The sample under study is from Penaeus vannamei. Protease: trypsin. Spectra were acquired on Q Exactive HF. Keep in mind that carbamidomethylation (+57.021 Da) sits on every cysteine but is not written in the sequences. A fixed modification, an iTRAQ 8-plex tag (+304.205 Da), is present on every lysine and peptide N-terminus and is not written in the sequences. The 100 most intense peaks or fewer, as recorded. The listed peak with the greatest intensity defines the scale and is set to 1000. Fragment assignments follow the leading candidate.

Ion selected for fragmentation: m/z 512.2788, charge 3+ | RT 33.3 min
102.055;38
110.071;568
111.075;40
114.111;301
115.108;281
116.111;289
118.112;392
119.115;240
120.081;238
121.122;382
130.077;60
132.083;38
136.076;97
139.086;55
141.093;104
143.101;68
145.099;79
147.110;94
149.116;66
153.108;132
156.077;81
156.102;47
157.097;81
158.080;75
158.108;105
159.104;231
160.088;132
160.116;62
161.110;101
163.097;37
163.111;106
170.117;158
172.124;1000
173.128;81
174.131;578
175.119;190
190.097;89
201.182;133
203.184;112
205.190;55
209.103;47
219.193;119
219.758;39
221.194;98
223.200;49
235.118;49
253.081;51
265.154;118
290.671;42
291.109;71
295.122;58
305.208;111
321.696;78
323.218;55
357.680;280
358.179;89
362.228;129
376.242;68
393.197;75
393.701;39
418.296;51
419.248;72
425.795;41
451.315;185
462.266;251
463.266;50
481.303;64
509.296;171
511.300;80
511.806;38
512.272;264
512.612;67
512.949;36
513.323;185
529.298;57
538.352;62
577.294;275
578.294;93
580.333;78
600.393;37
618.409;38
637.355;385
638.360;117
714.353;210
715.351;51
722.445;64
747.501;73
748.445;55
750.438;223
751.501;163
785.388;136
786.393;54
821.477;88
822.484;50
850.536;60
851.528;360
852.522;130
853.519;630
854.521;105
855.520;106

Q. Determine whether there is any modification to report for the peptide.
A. Modifications to report: none.

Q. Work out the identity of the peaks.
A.
175.12: y1 +R
462.27: y4 +SSI
577.29: y5 +D
714.35: y6 +H
357.68: y6^2
785.39: y7 +A
393.20: y7^2
362.23: b1 +G
509.30: b2 +F
580.33: b3 +A
637.36: b4 +G
750.44: b5 +L
821.48: b6 +A
481.30: a2
722.45: a5
110.07: imm. H
114.11: tag reporter
115.11: tag reporter
116.11: tag reporter
118.11: tag reporter
119.12: tag reporter
121.12: tag reporter
111.08: imm. H M+1
358.18: y6^2 M+1
393.70: y7^2 M+1
463.27: y4 M+1
578.29: y5 M+1
638.36: b4 M+1
715.35: y6 M+1
786.39: y7 M+1
822.48: b6 M+1

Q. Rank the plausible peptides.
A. GFAGLAHDSSIR
Estimated confidence: 0.99